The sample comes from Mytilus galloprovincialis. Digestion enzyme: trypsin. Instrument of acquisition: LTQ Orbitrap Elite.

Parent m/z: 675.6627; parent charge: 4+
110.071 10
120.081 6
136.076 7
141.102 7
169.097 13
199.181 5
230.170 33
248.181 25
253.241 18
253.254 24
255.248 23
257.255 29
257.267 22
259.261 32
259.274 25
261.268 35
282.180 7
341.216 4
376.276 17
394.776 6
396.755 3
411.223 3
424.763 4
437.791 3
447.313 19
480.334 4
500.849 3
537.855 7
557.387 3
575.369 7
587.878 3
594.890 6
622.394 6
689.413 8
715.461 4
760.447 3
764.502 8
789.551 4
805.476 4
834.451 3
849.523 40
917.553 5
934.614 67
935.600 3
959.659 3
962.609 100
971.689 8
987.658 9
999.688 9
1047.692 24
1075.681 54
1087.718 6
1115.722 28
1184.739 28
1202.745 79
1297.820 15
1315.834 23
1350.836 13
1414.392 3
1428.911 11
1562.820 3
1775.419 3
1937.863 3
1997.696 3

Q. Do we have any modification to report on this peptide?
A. Yes. Modification entry: a TMT 6/10/11-plex tag on the N-terminus, a TMT 6/10/11-plex tag on K1 and a TMT 6/10/11-plex tag on K19.

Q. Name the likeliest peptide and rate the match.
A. [+229.1629]-K[+229.1629]ISSIQSIIPALETANQAK[+229.1629] (prob. 99%)

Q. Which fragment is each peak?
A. 376.276: y_1+ +K[+229.1629] | 447.313: y_2+ +A | 575.369: y_3+ +Q | 689.413: y_4+ +N | 760.447: y_5+ +A | 437.791: b_4++ | 987.658: b_5+ +I | 1115.722: b_6+ +Q | 1202.745: b_7+ +S | 1315.834: b_8+ +I | 1428.911: b_9+ +I | 1184.739: b_7-H2O+ | 1297.820: b_8-H2O+ | 959.659: a_5+ | 1087.718: a_6+ | 282.180: internal IPA | 411.223: internal PALE | 230.170: cleaved tag